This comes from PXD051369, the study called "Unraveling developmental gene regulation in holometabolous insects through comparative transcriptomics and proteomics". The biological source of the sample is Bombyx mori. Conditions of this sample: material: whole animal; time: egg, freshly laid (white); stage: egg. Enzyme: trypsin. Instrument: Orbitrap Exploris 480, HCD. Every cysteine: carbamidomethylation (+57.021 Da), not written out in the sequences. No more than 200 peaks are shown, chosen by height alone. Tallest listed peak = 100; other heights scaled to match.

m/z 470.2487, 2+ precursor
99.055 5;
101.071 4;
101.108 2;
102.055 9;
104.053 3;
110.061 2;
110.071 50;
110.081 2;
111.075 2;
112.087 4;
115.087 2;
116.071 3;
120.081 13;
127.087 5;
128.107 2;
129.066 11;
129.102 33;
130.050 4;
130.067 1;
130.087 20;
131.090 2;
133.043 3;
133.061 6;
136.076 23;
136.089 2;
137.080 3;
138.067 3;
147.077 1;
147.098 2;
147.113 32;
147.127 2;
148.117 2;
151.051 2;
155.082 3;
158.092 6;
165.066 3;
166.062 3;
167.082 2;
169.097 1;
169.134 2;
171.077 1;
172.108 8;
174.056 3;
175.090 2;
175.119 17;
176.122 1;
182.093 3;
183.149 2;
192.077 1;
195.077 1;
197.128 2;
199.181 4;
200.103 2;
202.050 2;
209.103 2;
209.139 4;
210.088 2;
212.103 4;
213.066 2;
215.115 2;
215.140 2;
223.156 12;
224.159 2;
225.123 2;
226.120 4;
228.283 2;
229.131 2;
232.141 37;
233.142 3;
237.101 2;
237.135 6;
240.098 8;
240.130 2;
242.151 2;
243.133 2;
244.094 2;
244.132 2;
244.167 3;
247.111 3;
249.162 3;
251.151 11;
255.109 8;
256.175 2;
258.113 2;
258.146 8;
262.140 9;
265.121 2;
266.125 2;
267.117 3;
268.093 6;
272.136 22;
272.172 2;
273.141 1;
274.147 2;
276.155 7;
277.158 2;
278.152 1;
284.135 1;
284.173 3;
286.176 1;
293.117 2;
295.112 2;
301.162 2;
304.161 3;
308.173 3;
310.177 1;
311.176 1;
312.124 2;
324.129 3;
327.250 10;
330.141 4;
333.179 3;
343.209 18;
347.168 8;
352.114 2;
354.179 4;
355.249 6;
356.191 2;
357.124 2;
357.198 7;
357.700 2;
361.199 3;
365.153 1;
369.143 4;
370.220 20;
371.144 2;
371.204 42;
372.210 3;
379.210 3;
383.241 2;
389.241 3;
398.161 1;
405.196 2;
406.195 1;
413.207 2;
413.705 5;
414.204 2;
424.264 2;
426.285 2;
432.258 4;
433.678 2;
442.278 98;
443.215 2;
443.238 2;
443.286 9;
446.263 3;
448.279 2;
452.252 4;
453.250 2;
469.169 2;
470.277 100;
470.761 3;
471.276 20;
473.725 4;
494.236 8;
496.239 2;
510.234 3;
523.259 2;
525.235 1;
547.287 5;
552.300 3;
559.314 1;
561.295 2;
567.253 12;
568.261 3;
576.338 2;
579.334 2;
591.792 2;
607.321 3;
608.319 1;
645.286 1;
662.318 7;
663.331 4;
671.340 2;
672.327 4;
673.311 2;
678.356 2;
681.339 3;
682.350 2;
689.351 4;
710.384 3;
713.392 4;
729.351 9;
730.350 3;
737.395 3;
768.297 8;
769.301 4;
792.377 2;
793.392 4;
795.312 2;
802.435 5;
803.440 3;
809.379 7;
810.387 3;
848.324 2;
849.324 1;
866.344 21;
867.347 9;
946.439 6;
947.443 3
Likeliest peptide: HLQDLADK, secure
Modified residues: none | Monoisotopic mass: 938.4821 Da | Organism: Bombyx mori | Precursor neutral mass: 938.483 Da
Peak annotations:
110.07 imm H
129.10 y1-H2O
147.11 y1
130.09 y1-NH3
223.16 a2
251.15 b2
262.14 y2
494.24 b4
802.44 y7
793.39 b7
672.33 y6-NH3
101.07 imm Q
689.35 y6
333.18 y3
361.20 b3-H2O
304.16 b5++
446.26 y4
379.21 b3
607.32 b5
803.44 y7 13C
148.12 y1 13C
111.08 imm H 13C
244.13 y2-H2O
561.30 y5
678.36 b6
671.34 y6-H2O
101.11 imm K
224.16 a2 13C
131.09 y1-NH3 13C
608.32 b5 13C